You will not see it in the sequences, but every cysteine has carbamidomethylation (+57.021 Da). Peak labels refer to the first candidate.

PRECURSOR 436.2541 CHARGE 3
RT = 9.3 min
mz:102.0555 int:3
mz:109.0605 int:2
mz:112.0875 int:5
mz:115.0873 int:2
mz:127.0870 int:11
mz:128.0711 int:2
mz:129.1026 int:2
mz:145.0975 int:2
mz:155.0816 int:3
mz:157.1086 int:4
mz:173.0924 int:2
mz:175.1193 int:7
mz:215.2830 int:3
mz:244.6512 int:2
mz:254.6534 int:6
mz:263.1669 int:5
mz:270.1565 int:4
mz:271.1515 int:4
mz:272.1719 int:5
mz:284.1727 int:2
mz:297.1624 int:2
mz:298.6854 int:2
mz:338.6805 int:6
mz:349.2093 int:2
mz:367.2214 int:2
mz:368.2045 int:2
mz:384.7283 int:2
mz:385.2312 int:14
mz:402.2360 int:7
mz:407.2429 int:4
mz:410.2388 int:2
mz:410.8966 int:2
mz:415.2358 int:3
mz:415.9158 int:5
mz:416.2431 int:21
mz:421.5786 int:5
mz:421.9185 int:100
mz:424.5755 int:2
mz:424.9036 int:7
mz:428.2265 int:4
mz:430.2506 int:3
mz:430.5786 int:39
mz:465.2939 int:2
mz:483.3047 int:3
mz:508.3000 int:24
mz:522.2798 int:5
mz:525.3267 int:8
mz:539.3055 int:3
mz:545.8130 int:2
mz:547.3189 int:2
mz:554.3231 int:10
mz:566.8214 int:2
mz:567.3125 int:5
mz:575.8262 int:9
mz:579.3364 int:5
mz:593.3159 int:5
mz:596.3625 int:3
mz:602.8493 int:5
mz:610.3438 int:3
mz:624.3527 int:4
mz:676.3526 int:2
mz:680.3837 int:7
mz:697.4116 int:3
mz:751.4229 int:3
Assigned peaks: 175.12 (y(1)); 272.17 (y(2)); 525.33 (y(4)); 263.17 (y(4) 2+); 596.36 (y(5)); 298.69 (y(5) 2+); 697.41 (y(6)); 349.21 (y(6) 2+); 384.73 (y(7) 2+); 547.32 (y(10) 2+); 575.83 (y(11) 2+); 271.15 (b(3)); 368.20 (b(4)); 539.31 (b(5)); 270.16 (b(5) 2+); 610.34 (b(6)); 566.82 (b(11) 2+); 157.11 (y(1)-H2O); 508.30 (y(4)-NH3); 254.65 (y(4)-NH3 2+); 579.34 (y(5)-NH3); 680.38 (y(6)-NH3); 751.42 (y(7)-NH3); 567.31 (y(11)-NH3 2+); 522.28 (b(5)-NH3); 593.32 (b(6)-NH3); 297.16 (b(6)-NH3 2+); 430.25 (prec-H2O 3+); 430.58 (prec-NH3 3+); 127.09 (internal-GP-CO); 145.10 (internal-AT-CO); 155.08 (internal-GP); 173.09 (internal-AT); 112.09 (R-NH3 immonium)
Suggested sequence: RGGPK[Carbamyl]ATAPRPR, probability 90%
Molecular formula: C54H95N23O15
Error: +2.0 ppm
Explained intensity: 47%
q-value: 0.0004
From protein: Glycine--tRNA ligase alpha subunit (glyQ, A0A0S4KVG9)
Location: 296-307
Taxon: Candidatus Nitrospira
Measured neutral mass: 1305.740 Da
Order not fixed by the main ion series: P9-R10

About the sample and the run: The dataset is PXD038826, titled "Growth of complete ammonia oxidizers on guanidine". Sample: Candidatus Nitrospira inopinata. Cleavage enzyme: trypsin. For these measurements the instrument was Q Exactive HF and fragmentation was done by HCD.